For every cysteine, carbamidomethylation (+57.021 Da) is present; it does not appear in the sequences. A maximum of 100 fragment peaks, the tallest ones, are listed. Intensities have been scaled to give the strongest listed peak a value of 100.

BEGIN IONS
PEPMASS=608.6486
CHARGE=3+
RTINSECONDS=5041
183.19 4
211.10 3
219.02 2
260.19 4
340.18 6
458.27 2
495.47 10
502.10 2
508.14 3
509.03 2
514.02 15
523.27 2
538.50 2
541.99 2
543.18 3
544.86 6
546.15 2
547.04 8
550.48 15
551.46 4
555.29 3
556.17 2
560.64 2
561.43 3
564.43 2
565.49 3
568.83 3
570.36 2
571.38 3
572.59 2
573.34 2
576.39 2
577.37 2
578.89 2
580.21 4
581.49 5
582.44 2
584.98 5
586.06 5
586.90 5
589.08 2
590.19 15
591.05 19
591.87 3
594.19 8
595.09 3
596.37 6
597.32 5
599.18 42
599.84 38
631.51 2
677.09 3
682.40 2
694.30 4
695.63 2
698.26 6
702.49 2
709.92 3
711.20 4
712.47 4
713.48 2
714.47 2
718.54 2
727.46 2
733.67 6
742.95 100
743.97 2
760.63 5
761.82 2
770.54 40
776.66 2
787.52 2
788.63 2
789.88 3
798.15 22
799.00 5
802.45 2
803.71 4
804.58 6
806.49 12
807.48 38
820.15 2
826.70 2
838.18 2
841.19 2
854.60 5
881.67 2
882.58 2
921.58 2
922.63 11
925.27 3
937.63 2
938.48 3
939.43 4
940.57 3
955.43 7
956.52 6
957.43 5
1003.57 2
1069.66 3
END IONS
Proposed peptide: unassigned

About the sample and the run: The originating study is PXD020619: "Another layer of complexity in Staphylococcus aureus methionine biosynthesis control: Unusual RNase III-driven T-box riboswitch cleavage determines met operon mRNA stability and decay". Species sampled: Staphylococcus aureus subsp. aureus str. Newman. Protease used: trypsin. Fragment ions were generated by CID. Low-resolution MS/MS; allow 0.5 m/z on fragment masses.